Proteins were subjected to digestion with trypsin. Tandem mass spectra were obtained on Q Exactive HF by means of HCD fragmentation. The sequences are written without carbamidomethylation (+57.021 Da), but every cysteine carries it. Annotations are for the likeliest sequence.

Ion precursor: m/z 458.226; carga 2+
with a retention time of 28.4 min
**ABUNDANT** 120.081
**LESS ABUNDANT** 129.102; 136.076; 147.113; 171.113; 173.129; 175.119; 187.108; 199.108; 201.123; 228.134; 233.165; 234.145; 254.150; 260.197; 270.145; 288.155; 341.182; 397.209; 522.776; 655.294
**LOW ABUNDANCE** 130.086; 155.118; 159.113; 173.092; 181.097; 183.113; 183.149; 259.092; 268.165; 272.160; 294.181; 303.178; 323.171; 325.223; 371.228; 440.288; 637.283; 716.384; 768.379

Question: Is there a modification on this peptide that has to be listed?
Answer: Modifications to report: none.

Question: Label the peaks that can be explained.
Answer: 147.113 = y1, 234.145 = y2, 397.209 = y3, 655.294 = y5, 768.379 = y6, 129.102 = y1-H2O, 130.086 = y1-NH3, 637.283 = y5-H2O, 233.165 = a2, 259.092 = EE internal, 120.081 = F immonium, 136.076 = Y immonium

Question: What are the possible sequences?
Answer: FLEEYSK
Assignment confidence: 99%
Competing matches: nothing close